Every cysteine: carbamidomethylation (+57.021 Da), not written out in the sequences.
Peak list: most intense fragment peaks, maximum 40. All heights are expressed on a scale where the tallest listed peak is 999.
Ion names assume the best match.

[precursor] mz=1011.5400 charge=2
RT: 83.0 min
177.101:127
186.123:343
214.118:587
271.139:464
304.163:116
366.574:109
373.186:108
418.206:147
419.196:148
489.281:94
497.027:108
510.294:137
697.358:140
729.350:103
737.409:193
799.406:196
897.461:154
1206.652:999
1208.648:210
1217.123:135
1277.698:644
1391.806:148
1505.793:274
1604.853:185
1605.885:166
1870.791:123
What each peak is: {"y(4)": 510.294, "y(7) +AGV": 737.409, "y(8) +C": 897.461, "y(11) +PVL": 1206.652, "y(12) +A": 1277.698, "y(14) +DI": 1505.793, "y(15) +V": 1604.853, "b(2) +NV": 214.118, "b(3) +G": 271.139, "b(4) +F": 418.206, "b(8)-NH3": 799.406, "a(2)": 186.123, "int(VGF)": 304.163}
Best candidate: NVGFVDIAPVLCAGVTVYK (likely, 65%) or NVGFVEVAPVLCAGVTVYK (unlikely, 35%)
Measured neutral mass: 2021.065 Da

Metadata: The study's record names Pseudomonas aeruginosa and Achromobacter xylosoxidans. Proteins were run briefly into SDS-PAGE, excised as a single band, trypsin-digested, and the peptides analysed label-free by LC-MS/MS on a Q Exactive HF. Digested with trypsin. Mass spectrometer used: Q Exactive HF.